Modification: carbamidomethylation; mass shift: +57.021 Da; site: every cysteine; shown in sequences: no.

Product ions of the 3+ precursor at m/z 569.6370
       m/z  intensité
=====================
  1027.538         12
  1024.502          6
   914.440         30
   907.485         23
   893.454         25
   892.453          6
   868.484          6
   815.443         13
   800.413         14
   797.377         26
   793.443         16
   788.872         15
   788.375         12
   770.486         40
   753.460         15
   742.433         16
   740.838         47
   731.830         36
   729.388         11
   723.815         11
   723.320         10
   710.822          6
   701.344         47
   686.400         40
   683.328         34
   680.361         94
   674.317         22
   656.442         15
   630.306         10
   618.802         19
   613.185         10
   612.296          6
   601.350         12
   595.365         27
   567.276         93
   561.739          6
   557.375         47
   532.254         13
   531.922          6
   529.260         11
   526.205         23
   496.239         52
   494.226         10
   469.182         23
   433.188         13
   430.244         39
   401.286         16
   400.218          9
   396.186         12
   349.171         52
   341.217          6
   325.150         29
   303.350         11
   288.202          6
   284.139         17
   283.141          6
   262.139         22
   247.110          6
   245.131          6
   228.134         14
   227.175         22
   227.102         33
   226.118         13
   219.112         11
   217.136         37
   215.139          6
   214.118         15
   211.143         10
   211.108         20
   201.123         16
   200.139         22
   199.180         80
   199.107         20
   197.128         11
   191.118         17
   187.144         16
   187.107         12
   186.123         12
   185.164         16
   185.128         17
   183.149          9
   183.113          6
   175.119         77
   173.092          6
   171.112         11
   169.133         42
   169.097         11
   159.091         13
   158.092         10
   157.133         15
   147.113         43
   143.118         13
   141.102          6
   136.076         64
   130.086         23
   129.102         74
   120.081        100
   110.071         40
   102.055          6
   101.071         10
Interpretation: GKDVETAVNILAFSDK - 99%
Modifications: none; Chemical formula: C75H123N19O26; Explained intensity: 35%; Bonds covered: 13 of 15; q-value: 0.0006; Measured neutral mass: 1705.889 Da
Fragment ions: 147.113 [y1]; 262.139 [y2]; 349.171 [y3]; 496.239 [y4]; 567.276 [y5]; 284.139 [y5(2+)]; 680.361 [y6]; 793.443 [y7]; 907.485 [y8]; 186.123 [b2]; 400.218 [b4]; 529.260 [b5]; 630.306 [b6]; 701.344 [b7]; 800.413 [b8]; 1027.538 [b10]; 129.102 [y1-H2O]; 130.086 [y1-NH3]; 169.097 [b2-NH3]; 283.141 [b3-H2O]; 612.296 [b6-H2O]; 683.328 [b7-H2O]; 341.217 [int. NIL]; 102.055 [imm E]; 120.081 [imm F]

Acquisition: Sample conditions: organism: microbial mat metagenome (Epsilon- and Gammaproteobacteria); material: filamentous microbial biofilm; setting: shallow-water marine gas vent, about 3 m depth; extract: total protein, Laemmli buffer and urea, in-gel trypsin digest; method: label-free nanoLC-MS/MS, C18, Q Exactive HF, data-dependent acquisition. Cleaved with trypsin.